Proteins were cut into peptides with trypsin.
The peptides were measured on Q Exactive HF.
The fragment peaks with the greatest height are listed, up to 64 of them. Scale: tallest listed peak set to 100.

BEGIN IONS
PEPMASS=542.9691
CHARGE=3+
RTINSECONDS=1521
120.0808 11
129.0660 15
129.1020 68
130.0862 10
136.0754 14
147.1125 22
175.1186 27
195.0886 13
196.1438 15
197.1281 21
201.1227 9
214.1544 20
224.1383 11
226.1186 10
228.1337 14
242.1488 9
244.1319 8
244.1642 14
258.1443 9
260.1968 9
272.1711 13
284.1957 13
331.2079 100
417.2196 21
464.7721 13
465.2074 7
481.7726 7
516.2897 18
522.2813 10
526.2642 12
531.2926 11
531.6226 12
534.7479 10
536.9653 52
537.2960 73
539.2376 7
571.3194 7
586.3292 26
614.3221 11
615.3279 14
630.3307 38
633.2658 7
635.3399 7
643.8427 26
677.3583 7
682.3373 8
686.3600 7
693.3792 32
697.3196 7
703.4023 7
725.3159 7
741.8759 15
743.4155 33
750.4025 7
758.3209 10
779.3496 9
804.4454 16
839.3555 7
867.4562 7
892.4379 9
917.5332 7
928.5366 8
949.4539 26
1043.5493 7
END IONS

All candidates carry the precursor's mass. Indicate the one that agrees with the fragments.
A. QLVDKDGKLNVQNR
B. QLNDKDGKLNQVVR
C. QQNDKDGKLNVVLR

Answer: A (QLVDKDGKLNVQNR).

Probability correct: 99%
Annotated peaks:
175.1186  y1
417.2196  y3
516.2897  y4
630.3307  y5
743.4155  y6
928.5366  y8
464.7721  y8++
1043.5493  y9
522.2813  y9++
586.3292  y10++
643.8427  y11++
693.3792  y12++
242.1488  b2
224.1383  b2-H2O
682.3373  b6-NH3
867.4562  b8-NH3
214.1544  a2
536.9653  parent-H2O+++
537.2960  parent-NH3+++
228.1337  LN internal
Looks chimeric with: HGLAC(cam)WNTK (2+), giving y1 147.1125, b2 195.0886, b5 539.2376, b6 725.3159, y6 779.3496, b7 839.3555, y7 892.4379, y8 949.4539